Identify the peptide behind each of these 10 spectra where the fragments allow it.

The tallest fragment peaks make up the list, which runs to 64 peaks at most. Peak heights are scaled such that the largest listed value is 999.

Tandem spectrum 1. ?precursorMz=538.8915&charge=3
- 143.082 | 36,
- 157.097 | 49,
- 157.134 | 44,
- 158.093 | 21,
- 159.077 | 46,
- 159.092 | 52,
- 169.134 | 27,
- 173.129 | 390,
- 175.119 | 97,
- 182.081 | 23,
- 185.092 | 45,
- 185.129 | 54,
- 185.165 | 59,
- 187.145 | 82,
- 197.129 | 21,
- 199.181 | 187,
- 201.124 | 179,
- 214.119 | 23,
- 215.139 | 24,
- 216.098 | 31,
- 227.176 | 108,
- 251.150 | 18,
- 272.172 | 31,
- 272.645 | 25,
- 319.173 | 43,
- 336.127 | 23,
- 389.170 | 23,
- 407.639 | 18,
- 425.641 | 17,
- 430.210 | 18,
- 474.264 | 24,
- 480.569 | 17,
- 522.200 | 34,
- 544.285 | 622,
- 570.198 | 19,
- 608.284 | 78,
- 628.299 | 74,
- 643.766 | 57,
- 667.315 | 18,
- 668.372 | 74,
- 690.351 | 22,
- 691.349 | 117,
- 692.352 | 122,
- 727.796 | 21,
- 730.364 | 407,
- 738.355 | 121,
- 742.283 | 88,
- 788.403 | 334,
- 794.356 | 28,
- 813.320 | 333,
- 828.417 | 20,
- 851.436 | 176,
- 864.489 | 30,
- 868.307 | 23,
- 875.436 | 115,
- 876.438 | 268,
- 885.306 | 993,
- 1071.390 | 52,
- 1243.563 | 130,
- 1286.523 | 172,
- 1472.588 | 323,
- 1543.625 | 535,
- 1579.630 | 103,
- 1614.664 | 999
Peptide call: AAGEGQFADWPQGSR with a calcium ion in place of two protons (+37.947 Da) (unlocalised)
How sure: 90%
Measured neutral mass: 1613.653 Da
Fragment annotation: 175.119 is y1; 319.173 is y3; 544.285 is y5; 272.645 is y5^2; 730.364 is y6; 1286.523 is y11; 643.766 is y11^2; 1472.588 is y13; 1543.625 is y14; 143.082 is b2; 885.306 is b9; 1071.390 is b10; 158.093 is y1-NH3; 430.210 is y4-NH3; 727.796 is y13-H2O^2; 1614.664 is precursor; 159.092 is imm W

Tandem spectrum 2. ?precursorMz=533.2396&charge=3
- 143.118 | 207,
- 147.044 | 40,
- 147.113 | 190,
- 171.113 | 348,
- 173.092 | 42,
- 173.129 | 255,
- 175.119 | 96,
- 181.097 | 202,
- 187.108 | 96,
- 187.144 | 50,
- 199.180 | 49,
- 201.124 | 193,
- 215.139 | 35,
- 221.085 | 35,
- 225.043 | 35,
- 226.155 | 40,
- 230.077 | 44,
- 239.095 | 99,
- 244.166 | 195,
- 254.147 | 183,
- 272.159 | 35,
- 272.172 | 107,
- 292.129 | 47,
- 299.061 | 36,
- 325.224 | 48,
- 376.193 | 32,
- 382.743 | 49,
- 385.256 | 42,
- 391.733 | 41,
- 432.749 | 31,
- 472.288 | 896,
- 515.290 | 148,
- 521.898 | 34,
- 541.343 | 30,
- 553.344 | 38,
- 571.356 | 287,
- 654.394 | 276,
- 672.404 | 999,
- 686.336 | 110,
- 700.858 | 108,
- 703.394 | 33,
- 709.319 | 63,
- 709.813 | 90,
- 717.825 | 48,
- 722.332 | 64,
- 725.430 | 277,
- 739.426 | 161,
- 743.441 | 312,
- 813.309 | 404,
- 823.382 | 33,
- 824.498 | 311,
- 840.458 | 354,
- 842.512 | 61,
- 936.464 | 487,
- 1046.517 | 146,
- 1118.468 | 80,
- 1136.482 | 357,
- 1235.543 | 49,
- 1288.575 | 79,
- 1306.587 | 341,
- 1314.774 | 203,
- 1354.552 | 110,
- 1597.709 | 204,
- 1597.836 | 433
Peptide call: YQAVPSEVPSEEPK, carrying a calcium ion in place of two protons (+37.947 Da) at an undetermined site
How sure: 90%
Measured neutral mass: 1596.697 Da
Fragment annotation: 147.113 is y1; 244.166 is y2; 187.108 is y3^2; 686.336 is y6; 1136.482 is y10; 1235.543 is y11; 1306.587 is y12; 717.825 is y13^2; 292.129 is b2; 813.309 is b7; 1354.552 is b12; 226.155 is y2-H2O; 1118.468 is y10-H2O; 1288.575 is y12-H2O; 709.319 is y13-NH3^2; 1597.709 is precursor

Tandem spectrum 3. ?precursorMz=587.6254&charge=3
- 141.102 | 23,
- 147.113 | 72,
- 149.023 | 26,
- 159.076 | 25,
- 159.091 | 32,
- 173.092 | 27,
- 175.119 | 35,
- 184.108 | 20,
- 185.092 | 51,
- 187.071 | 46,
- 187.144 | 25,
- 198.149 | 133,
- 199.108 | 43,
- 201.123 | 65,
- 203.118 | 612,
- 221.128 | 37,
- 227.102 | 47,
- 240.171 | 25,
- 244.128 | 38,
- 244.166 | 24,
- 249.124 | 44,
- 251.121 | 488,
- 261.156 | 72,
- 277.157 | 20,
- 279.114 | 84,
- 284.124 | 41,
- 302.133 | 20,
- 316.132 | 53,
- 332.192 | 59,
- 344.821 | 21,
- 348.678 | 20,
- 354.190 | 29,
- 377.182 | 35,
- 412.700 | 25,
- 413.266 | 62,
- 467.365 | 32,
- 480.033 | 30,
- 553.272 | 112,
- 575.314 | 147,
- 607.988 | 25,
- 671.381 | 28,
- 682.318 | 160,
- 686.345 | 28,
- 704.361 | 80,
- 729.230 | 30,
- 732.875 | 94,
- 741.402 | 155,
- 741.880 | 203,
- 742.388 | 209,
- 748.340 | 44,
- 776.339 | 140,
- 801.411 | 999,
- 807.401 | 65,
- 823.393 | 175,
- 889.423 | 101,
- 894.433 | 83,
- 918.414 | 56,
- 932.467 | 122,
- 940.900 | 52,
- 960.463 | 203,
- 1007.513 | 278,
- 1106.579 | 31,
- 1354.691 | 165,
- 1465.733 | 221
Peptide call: unassigned
Measured neutral mass: 1759.854 Da

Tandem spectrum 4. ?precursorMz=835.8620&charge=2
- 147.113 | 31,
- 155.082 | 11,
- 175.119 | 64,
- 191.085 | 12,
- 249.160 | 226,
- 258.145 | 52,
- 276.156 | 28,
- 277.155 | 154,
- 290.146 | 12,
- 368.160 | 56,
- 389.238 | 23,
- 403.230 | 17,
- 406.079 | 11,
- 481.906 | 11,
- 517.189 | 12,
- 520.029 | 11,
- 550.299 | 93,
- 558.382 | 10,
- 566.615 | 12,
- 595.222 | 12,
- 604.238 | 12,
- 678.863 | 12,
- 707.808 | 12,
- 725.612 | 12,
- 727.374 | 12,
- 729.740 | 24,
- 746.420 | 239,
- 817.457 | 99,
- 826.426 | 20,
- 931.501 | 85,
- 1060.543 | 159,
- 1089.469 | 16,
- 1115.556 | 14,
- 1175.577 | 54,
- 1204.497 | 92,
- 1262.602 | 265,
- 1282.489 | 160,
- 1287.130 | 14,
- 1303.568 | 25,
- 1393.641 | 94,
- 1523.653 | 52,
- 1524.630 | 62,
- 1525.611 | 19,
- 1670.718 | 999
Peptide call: FGYVDFESAEDLEK with a sodium ion in place of a proton (+21.982 Da); the site is not settled
How sure: 90%
Measured neutral mass: 1669.709 Da
Fragment annotation: 147.113 is y1; 276.156 is y2; 389.238 is y3; 1089.469 is y9; 1204.497 is y10; 1303.568 is y11; 1523.653 is y13; 368.160 is b3; 1282.489 is b11; 258.145 is y2-H2O; 1670.718 is precursor

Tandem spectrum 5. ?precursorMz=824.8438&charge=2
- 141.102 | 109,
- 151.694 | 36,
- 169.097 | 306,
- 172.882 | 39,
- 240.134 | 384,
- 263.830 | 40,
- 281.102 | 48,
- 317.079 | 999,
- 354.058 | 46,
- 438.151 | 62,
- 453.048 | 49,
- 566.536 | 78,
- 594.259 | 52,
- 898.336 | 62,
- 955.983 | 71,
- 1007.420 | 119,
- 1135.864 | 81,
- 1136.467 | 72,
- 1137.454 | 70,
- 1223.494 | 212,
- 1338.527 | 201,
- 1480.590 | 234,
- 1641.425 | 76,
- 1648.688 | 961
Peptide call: PAAADSEGEEEEDTAK
How sure: 90%
Theoretical neutral mass: 1647.6748 Da; Mass error: -1.0 ppm; Explained intensity: 59%; Measured neutral mass: 1647.673 Da; Order not shown by the fragments: P1-A2, G8-K16
Fragment annotation: 1007.420 is y9; 1136.467 is y10; 1223.494 is y11; 1338.527 is y12; 1480.590 is y14; 169.097 is b2; 240.134 is b3; 141.102 is a2; 1648.688 is precursor

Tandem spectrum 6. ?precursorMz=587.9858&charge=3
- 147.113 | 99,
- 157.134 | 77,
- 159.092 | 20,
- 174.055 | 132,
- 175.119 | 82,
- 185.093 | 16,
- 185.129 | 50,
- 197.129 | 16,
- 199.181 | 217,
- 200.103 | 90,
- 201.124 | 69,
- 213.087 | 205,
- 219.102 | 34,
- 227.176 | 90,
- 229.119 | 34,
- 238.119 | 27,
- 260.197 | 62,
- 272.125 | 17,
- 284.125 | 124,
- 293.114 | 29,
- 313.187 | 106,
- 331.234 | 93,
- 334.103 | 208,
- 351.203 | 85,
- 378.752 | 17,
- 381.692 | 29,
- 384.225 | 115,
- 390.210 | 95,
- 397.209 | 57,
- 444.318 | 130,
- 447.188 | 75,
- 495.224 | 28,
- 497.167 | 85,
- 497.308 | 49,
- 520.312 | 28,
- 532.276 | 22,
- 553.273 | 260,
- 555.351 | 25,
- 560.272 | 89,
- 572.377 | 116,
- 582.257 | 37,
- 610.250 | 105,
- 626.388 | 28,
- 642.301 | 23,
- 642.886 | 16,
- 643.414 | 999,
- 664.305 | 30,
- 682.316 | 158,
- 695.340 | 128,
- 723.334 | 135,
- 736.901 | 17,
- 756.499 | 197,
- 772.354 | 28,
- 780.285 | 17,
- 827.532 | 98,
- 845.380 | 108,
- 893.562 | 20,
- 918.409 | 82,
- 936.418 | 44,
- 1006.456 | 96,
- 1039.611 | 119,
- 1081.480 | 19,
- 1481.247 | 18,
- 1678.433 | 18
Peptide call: IIDW[Dioxidation]YPDAIAQLALK
How sure: 85%
Could also be: none of these 15%
Theoretical neutral mass: 1760.9349 Da; Mass error: +0.4 ppm; Explained intensity: 74%; Measured neutral mass: 1760.936 Da; Order not shown by the fragments: D3-W4, P6-D7
Fragment annotation: 147.113 is y1; 260.197 is y2; 331.234 is y3; 444.318 is y4; 572.377 is y5; 643.414 is y6; 756.499 is y7; 378.752 is y7^2; 827.532 is y8; 1039.611 is y10; 520.312 is y10^2; 227.176 is b2; 560.272 is b4; 723.334 is b5; 1006.456 is b8; 555.351 is y5-NH3; 626.388 is y6-NH3; 199.181 is a2; 532.276 is a4; 695.340 is a5; 157.134 is int(AI-CO); 185.093 is int(PD-CO); 185.129 is int(AI); 200.103 is int(AQ); 201.124 is int(ID-CO); 213.087 is int(PD); 229.119 is int(ID); 284.125 is int(PDA); 313.187 is int(IAQ); 334.103 is int(DW[Dioxidation]); 384.225 is int(AIAQ); 397.209 is int(PDAI); 447.188 is int(IDW[Dioxidation]); 497.167 is int(DW[Dioxidation]Y); 610.250 is int(IDW[Dioxidation]Y); 159.092 is imm W

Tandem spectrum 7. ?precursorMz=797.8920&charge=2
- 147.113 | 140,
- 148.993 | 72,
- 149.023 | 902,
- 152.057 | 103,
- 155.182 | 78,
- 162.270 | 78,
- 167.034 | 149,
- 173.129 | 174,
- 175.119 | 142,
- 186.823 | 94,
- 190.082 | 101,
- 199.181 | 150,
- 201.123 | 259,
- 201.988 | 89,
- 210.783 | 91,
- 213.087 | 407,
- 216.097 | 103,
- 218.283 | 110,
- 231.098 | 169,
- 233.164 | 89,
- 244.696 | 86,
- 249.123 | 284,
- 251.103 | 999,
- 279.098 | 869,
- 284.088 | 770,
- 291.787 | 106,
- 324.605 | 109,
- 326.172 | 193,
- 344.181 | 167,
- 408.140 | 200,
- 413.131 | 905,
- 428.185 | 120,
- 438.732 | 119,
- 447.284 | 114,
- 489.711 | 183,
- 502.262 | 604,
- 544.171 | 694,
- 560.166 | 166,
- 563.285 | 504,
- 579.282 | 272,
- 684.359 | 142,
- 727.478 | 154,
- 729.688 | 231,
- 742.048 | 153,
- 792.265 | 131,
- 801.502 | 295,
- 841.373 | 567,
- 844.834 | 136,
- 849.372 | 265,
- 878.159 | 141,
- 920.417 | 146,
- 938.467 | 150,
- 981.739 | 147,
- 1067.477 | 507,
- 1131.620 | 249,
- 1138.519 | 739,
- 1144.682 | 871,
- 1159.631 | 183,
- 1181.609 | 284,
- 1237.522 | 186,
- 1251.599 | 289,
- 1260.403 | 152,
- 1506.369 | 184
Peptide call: ETIIAFAW[Dioxidation]EPNGSK
How sure: 90%
Theoretical neutral mass: 1593.7675 Da; Mass error: +1.2 ppm; Explained intensity: 21%; Measured neutral mass: 1593.769 Da; Order not shown by the fragments: E1-T2, W8-E9, P10-S13
Fragment annotation: 147.113 is y1; 502.262 is y5; 849.372 is y7; 920.417 is y8; 1067.477 is y9; 1138.519 is y10; 1251.599 is y11; 231.098 is b2; 344.181 is b3; 213.087 is b2-H2O; 326.172 is b3-H2O

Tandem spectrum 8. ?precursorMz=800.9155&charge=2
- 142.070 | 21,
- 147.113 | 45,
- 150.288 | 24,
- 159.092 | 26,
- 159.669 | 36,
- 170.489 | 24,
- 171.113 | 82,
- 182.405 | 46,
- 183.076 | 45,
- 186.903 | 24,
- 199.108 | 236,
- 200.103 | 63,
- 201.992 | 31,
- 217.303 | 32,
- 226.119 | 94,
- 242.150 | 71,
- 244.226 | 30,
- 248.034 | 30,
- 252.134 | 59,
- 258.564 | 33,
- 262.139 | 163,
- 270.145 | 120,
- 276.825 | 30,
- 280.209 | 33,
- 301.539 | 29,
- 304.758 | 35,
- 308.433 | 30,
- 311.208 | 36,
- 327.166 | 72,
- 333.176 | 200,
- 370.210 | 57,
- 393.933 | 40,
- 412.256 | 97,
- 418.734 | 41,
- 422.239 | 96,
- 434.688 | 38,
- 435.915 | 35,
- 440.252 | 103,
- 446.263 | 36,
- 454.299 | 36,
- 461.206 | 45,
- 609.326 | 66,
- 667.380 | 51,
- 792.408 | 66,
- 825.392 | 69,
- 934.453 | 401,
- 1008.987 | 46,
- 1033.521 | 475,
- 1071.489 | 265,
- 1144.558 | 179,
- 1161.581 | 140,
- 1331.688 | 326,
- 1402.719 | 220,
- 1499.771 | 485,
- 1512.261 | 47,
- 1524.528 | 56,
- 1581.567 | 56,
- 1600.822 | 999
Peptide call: TPAGLQVLN[Ammonia-loss]DYLADK
How sure: 70%
Could also be: none of these 30%
Measured neutral mass: 1599.816 Da
Fragment annotation: 147.113 is y1; 262.139 is y2; 333.176 is y3; 446.263 is y4; 609.326 is y5; 934.453 is y8; 1033.521 is y9; 1161.581 is y10; 1331.688 is y12; 1402.719 is y13; 1499.771 is y14; 199.108 is b2; 270.145 is b3; 327.166 is b4; 440.252 is b5; 667.380 is b7; 1144.558 is y10-NH3; 252.134 is b3-H2O; 422.239 is b5-H2O; 171.113 is a2; 242.150 is a3; 412.256 is a5; 792.408 is precursor-NH3^2; 1600.822 is precursor; 226.119 is int(PAG); 370.210 is int(AGLQ)

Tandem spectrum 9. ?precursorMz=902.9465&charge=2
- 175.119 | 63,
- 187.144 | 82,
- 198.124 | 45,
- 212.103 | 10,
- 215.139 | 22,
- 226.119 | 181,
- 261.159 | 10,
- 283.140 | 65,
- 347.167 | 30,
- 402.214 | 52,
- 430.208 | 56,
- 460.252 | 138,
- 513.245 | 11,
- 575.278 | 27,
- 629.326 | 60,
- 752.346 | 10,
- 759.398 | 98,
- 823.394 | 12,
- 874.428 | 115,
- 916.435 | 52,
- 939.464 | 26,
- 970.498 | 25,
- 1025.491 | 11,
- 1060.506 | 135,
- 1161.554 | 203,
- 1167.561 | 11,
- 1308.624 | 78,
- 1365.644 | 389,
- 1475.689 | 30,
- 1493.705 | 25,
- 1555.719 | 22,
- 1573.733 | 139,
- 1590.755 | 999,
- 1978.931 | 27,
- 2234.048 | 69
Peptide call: TLPQGFTWDALDLGDR
How sure: 99%
Theoretical neutral mass: 1803.8792 Da; Mass error: -0.4 ppm; Explained intensity: 88%; Measured neutral mass: 1803.878 Da; Order not shown by the fragments: T1-L2, A10-L11, G14-D15
Fragment annotation: 175.119 is y1; 347.167 is y3; 460.252 is y4; 575.278 is y5; 759.398 is y7; 874.428 is y8; 1060.506 is y9; 1161.554 is y10; 1308.624 is y11; 1365.644 is y12; 1493.705 is y13; 1590.755 is y14; 215.139 is b2; 1475.689 is y13-H2O; 1573.733 is y14-NH3; 187.144 is a2; 198.124 is int(PQ-CO); 226.119 is int(PQ); 283.140 is int(PQG); 430.208 is int(PQGF)

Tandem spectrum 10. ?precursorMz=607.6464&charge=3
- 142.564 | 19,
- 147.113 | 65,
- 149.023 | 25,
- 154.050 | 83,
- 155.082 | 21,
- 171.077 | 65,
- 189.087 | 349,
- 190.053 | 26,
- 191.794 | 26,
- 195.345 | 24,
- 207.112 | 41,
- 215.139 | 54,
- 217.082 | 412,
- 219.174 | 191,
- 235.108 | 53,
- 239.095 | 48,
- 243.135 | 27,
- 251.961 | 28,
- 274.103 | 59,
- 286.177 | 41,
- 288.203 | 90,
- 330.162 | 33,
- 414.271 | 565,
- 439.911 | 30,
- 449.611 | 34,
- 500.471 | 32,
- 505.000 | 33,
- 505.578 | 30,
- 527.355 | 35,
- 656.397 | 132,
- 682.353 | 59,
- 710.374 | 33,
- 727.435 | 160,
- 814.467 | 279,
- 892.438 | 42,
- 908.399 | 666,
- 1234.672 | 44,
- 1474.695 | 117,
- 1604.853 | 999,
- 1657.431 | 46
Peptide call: SEGALELADVSAELPGLK, carrying a sodium ion in place of a proton (+21.982 Da) at an undetermined site
How sure: 90%
Measured neutral mass: 1819.917 Da
Fragment annotation: 147.113 is y1; 414.271 is y4; 527.355 is y5; 656.397 is y6; 727.435 is y7; 814.467 is y8; 1234.672 is y12; 682.353 is y13^2; 1604.853 is y16; 217.082 is b2; 274.103 is b3; 908.399 is b9; 189.087 is a2; 155.082 is int(PG); 215.139 is int(LE-CO); 243.135 is int(LE)

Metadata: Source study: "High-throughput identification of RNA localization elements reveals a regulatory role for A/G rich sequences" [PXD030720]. The sample was prepared from Mus musculus. Desthiobiotinylated in vitro transcribed RNA probes on streptavidin beads incubated with differentiated CAD or N2a cell lysate; eluates TCA-precipitated, microwave-assisted trypsin digestion; nanoAcquity UPLC with Q Exactive, HCD; MaxQuant label-free. The peptides come from proteins digested with trypsin. Instrument = Q Exactive HF. The peak lists were processed by MaxQuant, which moves fragments of known charge to their 1+ m/z.